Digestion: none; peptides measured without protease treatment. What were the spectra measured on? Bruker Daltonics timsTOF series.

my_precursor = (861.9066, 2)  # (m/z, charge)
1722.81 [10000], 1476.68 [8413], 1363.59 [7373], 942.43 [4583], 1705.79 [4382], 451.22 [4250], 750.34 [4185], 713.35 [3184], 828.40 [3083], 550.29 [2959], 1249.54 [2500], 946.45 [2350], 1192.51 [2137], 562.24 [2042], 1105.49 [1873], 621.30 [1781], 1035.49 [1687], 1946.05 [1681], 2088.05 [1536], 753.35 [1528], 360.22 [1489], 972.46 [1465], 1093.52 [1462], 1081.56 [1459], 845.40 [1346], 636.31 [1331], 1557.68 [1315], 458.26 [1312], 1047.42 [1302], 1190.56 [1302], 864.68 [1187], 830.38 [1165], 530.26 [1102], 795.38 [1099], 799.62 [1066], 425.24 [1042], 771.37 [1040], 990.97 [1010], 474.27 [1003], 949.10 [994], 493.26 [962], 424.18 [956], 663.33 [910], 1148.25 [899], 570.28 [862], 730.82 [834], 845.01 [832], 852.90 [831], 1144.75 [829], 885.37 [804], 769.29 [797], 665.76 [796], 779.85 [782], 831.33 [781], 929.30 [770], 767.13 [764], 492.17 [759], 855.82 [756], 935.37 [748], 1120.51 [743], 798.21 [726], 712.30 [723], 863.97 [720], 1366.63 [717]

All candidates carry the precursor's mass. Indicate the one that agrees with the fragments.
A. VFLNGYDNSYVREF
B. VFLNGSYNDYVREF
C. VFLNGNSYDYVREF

B fits best.

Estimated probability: 99%
Interpreted peaks:
b3	360.22
y3	451.22
b4	474.27
y4	550.29
y5	713.35
y6	828.40
p-18^2	852.90
y7	942.43
y8	1105.49
y9	1192.51
y10	1249.54
y11	1363.59
y12	1476.68
b13	1557.68
p	1722.81